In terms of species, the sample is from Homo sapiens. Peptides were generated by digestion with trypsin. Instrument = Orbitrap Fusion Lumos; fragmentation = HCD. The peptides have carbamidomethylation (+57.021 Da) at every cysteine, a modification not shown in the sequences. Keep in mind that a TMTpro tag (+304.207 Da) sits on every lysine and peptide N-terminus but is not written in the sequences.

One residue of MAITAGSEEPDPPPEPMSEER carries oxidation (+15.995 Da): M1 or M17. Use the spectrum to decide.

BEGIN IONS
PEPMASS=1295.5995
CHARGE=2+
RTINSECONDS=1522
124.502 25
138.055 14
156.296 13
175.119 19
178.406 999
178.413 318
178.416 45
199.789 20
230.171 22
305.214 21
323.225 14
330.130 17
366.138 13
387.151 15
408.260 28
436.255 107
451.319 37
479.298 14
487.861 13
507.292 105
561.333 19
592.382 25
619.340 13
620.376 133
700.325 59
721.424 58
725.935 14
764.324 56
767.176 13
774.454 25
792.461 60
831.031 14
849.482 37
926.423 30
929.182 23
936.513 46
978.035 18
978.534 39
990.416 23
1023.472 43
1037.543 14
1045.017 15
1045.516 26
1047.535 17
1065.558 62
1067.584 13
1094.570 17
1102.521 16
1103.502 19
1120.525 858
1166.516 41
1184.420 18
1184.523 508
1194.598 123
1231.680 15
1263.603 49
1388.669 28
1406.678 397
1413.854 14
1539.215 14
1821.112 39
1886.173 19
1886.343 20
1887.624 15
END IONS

Site assignment: M17 (MAITAGSEEPDPPPEPM[+15.9949]SEER). The signal assigned to b3 at 620.376, y10 at 1184.523 and b11 at 1406.678 is compatible with M17 and not with M1.

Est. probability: 98%
Peaks accounted for: 175.12: y1 | 305.21: tag ion | 408.26: a1 | 436.26: b1 | 479.30: a2 | 507.29: b2 | 592.38: a3 | 620.38: b3 | 700.33: y6-CH4SO | 721.42: b4 | 764.32: y6 | 774.45: b5-H2O | 792.46: b5 | 849.48: b6 | 926.42: y8-CH4SO | 936.51: b7 | 990.42: y8 | 1023.47: y9-CH4SO | 1065.56: b8 | 1120.53: y10-CH4SO | 1166.52: y10-H2O | 1184.52: y10 | 1194.60: b9 | 1263.60: p-CH4SO++ | 1388.67: b11-H2O | 1406.68: b11